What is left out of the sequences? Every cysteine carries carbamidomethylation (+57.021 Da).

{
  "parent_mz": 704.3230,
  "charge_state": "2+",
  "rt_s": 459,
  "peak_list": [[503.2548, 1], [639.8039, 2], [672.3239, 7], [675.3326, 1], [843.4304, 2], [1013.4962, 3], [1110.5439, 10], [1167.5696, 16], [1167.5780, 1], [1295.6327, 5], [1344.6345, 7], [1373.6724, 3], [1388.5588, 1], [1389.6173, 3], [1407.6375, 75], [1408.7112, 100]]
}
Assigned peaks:
mz,ion
503.2548,y4
672.3239,prec-CH4SO 2+
1407.6375,prec
Best hit: KM[Oxidation]EEELEQAER
Assignment confidence: low, 60%
Could also be: something unlisted (low, 40%)
Precursor neutral mass: 1406.631 Da

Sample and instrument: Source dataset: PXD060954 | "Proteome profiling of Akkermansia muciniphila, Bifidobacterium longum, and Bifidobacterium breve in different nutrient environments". Sample origin: Akkermansia muciniphila ATCC BAA-835. Digestion: trypsin. The peptides were measured on timsTOF Pro.